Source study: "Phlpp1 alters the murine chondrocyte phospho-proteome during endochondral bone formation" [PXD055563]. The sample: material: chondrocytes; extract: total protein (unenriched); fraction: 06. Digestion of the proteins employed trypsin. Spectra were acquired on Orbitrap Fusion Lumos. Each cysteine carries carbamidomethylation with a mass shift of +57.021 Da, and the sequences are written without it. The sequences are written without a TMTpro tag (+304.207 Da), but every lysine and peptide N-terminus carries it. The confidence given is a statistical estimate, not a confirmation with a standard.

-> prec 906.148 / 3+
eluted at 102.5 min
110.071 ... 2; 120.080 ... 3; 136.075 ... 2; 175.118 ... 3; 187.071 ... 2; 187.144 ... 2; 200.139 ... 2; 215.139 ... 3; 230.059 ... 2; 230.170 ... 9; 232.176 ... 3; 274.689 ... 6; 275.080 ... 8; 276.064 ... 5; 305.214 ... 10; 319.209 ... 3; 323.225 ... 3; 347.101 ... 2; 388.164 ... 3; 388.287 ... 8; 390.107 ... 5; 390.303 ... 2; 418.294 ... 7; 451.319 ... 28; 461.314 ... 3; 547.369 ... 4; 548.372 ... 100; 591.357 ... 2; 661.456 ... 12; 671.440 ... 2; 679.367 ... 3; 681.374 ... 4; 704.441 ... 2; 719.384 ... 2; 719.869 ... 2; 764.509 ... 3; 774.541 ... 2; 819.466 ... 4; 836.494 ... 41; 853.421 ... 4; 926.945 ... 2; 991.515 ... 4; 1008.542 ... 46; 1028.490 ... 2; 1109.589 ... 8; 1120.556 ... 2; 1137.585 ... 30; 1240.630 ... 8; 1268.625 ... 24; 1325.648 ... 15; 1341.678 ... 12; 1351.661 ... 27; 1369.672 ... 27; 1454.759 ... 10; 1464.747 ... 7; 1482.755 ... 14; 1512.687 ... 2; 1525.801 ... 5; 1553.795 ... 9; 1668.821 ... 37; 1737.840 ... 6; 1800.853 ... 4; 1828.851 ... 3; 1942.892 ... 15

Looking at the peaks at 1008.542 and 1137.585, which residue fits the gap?
Subtraction gives 129.043, which matches the residue mass of glutamate (E) (129.043).

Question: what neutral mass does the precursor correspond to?
2715.422 Da = 3 × (m/z − 1.00728).

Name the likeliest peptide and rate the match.
RFLDGDEMTLADCNLLPK (prob. 99%)

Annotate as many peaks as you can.
120.08 [immonium F], 187.07 [internal AD], 187.14 [internal TL-CO], 215.14 [internal TL], 274.69 [y2^2+], 275.08 [internal CN], 276.06 [internal DC], 305.21 [cleaved tag], 347.10 [internal ADC], 388.16 [internal CNL], 390.11 [internal DCN], 451.32 [y1], 461.31 [b1], 548.37 [y2], 591.36 [b2-NH3], 661.46 [y3], 704.44 [b3-NH3], 774.54 [y4], 819.47 [b4-NH3], 836.49 [b4], 991.52 [b6-NH3], 1008.54 [b6], 1028.49 [b15^2+], 1109.59 [a7], 1120.56 [b7-NH3], 1137.59 [b7], 1240.63 [a8], 1268.63 [b8], 1341.68 [a9], 1351.66 [b9-H2O], 1369.67 [b9], 1454.76 [a10], 1464.75 [b10-H2O], 1482.76 [b10], 1525.80 [a11], 1553.80 [b11], 1668.82 [b12], 1800.85 [a13], 1828.85 [b13], 1942.89 [b14]

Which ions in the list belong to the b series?
b1, b4, b6, b7, b8, b9, b10, b11, b12, b13, b14 and b15.